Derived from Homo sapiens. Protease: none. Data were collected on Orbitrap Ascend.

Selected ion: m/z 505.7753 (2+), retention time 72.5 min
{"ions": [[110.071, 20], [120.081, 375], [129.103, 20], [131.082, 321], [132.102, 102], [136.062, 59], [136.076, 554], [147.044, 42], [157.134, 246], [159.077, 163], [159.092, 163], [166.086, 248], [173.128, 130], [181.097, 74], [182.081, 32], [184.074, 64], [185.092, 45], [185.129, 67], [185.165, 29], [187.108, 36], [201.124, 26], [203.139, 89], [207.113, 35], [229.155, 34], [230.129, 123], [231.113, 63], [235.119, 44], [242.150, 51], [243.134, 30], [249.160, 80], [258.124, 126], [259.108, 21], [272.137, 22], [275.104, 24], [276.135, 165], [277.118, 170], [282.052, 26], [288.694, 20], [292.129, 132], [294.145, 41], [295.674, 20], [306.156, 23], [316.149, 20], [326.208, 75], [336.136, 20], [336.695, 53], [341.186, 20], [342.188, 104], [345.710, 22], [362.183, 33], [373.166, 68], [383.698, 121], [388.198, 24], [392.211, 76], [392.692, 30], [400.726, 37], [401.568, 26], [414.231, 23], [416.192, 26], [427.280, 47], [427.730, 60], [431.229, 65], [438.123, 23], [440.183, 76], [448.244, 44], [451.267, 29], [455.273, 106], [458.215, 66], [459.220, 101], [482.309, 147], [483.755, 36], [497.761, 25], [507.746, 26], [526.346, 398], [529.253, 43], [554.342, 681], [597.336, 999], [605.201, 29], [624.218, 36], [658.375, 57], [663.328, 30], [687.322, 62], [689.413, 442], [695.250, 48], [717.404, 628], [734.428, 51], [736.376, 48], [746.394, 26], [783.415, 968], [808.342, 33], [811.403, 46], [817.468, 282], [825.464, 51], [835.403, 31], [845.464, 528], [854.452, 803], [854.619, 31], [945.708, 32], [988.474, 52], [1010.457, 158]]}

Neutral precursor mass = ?
Taking the proton mass 1.00728 off the m/z and then multiplying by 2 gives 1009.536 Da.

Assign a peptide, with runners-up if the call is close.
GQRLVYQF, probability 0.99

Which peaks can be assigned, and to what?
  166.09 y1
  294.15 y2
  825.46 y6
  342.19 b3
  455.27 b4
  554.34 b5
  717.40 b6
  845.46 b7
  276.14 y2-H2O
  277.12 y2-NH3
  440.18 y3-NH3
  414.23 b7-H2O 2+
  427.28 a4
  526.35 a5
  689.41 a6
  817.47 a7
  120.08 immonium F
  136.08 immonium Y

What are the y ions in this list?
y1, y2 and y6.